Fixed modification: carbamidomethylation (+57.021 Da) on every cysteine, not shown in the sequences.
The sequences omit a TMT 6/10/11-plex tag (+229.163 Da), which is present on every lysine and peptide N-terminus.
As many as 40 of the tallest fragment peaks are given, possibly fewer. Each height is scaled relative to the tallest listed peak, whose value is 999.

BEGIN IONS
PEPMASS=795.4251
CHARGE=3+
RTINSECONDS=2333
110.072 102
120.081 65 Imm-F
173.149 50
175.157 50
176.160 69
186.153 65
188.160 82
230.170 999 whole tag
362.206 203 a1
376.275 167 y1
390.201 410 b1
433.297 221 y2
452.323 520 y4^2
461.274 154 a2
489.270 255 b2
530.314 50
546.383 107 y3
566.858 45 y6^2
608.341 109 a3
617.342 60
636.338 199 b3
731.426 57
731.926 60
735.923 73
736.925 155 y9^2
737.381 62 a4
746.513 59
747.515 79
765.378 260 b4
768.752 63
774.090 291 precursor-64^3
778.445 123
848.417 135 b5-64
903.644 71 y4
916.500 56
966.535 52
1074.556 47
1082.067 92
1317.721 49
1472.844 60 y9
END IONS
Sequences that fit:
  CVFEM(+15.99)PNENDKLGK | 0.99
Chemical formula: C95[13C]12H173N22[15N]3O31S2; Precursor error: +2.1 ppm; Share of listed intensity explained: 77%; Bonds covered: 10 of 13; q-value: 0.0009; Order taken from the database: P6-E8, N9-D10

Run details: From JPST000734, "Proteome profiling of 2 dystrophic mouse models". Derived from Mus musculus. Sample conditions: strain: C57BL/6 background; material: tibialis anterior muscle; health: mixed: healthy and Duchenne muscular dystrophy models; multiplexed genotypes: wild type, mdx, mdx52 (3 mice each); fraction: IEF fraction 66. The protease here was trypsin. Run on Q Exactive, fragmented with HCD.